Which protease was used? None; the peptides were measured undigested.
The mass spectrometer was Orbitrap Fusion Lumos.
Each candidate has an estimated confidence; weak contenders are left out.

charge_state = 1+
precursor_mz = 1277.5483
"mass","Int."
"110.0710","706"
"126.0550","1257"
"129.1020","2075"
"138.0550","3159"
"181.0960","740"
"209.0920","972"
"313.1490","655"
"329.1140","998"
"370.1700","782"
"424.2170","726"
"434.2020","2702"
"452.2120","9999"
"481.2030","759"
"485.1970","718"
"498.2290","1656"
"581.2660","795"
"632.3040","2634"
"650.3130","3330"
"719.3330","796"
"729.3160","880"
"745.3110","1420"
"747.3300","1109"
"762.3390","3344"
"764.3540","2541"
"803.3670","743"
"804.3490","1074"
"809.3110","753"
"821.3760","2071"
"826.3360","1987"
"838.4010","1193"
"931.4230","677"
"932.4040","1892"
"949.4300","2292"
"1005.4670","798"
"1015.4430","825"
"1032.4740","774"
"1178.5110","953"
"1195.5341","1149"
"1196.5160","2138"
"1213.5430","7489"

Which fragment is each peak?
b4 452.2120
precursor-CH4SO 1213.5430
y7-CH4SO 762.3390
b6 650.3130
b6-H2O 632.3040
b7 764.3540
b9 949.4300
b8 821.3760
y7 826.3360
b9-NH3 932.4040
internal PTNGQ 498.2290
b7-NH3 747.3300
b8-NH3 804.3490
y2 329.1140
b2 209.0920
internal PTNG 370.1700
b10-CH4SO 1032.4740
y7-NH3 809.3110
b8-H2O 803.3670
a2 181.0960
a4 424.2170
b9-H2O 931.4230
internal PTN 313.1490

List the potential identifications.
[Gln->pyro-Glu]-QPKDPTNGQM[Oxidation]Y 0.99

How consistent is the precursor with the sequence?
Against the calculated m/z of 1277.5467, the error is +1.3 ppm.

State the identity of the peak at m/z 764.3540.
m/z 764.3540 represents b7, namely the first 7 residues (QPKDPTN), charge 1+.

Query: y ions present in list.
y2 and y7.